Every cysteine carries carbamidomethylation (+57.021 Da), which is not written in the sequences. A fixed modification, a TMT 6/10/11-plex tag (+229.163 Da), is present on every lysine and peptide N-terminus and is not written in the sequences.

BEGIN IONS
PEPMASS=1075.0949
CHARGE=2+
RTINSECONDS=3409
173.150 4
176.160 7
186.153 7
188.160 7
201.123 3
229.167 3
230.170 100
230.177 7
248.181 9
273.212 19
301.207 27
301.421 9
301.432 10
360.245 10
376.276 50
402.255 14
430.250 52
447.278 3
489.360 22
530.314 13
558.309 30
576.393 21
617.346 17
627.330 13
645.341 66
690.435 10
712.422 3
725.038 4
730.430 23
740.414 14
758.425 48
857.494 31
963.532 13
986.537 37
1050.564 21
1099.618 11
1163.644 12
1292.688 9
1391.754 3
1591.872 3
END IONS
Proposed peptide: AEQSIVELSGSENSLK (0.99)
Taxon: Mus musculus
Fragment ions: 201.123 [internal-SI], 230.170 [intact tag], 273.212 [a1], 301.207 [b1], 376.276 [y1], 402.255 [a2], 430.250 [b2], 489.360 [y2], 530.314 [a3], 558.309 [b3], 576.393 [y3], 617.346 [a4], 627.330 [b4-H2O], 645.341 [b4], 690.435 [y4], 730.430 [a5], 740.414 [b5-H2O], 758.425 [b5], 857.494 [b6], 963.532 [y7], 986.537 [b7], 1050.564 [y8], 1099.618 [b8], 1163.644 [y9], 1292.688 [y10], 1391.754 [y11], 1591.872 [y13]

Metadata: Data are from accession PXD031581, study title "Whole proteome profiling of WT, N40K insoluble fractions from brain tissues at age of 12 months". The sample is from Mus musculus. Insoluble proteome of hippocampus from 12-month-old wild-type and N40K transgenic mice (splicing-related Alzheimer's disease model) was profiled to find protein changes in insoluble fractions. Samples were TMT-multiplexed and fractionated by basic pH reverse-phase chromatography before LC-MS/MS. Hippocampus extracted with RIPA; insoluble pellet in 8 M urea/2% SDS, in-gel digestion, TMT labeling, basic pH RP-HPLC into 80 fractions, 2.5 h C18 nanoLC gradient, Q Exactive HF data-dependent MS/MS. Proteins were digested with trypsin. Measured on Q Exactive HF (HCD).